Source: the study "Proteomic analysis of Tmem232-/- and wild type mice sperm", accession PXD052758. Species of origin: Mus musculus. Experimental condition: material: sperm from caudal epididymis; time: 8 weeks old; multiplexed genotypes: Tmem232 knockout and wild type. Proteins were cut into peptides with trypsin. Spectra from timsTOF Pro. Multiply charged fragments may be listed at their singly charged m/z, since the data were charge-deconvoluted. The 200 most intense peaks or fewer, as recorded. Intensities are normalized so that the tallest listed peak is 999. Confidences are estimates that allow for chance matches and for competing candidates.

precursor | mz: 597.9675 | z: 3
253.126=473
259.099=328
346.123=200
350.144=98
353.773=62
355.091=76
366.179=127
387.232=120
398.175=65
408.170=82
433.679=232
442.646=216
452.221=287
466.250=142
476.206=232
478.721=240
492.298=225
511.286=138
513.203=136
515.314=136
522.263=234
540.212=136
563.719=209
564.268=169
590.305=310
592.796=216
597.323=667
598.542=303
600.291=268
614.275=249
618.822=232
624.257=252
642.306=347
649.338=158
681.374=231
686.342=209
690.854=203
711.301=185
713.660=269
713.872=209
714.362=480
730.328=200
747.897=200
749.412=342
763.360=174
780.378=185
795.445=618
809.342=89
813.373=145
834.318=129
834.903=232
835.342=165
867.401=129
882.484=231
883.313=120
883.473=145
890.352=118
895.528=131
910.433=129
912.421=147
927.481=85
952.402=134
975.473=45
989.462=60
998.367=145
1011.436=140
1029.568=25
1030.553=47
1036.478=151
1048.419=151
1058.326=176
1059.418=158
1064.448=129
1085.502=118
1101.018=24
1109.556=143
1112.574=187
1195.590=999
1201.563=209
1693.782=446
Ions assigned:
b3: 366.179
b5: 600.291
y6-17: 681.374
y12(2+): 713.872
b6: 763.360
y7: 795.445
y8: 882.484
b7: 910.433
y9: 1029.568
Leading candidate: LHDPHYFSPIGFPHK [45%]